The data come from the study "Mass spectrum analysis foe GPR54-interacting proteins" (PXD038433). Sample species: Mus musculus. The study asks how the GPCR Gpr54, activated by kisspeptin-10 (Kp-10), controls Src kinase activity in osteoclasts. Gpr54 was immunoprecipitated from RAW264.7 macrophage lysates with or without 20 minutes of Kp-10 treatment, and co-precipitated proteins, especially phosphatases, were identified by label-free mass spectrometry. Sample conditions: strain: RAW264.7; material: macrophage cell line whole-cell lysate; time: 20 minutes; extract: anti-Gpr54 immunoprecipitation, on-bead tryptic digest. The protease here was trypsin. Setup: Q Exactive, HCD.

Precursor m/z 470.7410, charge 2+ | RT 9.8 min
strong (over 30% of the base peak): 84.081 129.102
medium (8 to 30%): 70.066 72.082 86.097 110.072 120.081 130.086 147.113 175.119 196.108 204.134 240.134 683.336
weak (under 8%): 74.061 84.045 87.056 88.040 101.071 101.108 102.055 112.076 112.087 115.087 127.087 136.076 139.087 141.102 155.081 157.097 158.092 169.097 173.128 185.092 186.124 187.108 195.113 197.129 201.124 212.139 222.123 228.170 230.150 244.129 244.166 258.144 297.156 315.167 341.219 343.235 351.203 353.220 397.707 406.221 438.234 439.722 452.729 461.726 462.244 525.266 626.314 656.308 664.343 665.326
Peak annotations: 74.061 -> imm(T); 84.081 -> imm(K-NH3); 101.108 -> imm(K); 102.055 -> a1; 120.081 -> imm(F); 129.102 -> y1-H2O; 130.086 -> y1-NH3; 147.113 -> y1; 186.124 -> y2-H2O; 187.108 -> y2-NH3; 204.134 -> y2; 230.150 -> a2; 240.134 -> b2-H2O; 258.144 -> b2; 297.156 -> b3-H2O; 315.167 -> b3; 351.203 -> y3; 397.707 -> y8-NH3++; 406.221 -> y8++; 438.234 -> y4; 525.266 -> y5; 626.314 -> y6; 665.326 -> y7-H2O; 683.336 -> y7
Peptide: (fo)-TKGTSSFGK - 90%
Theoretical neutral mass: 939.4662 Da
Share of listed intensity explained: 61%
Backbone bonds with an ion: 8 of 8
Taxon: Mus musculus
Stretches of unproven order: none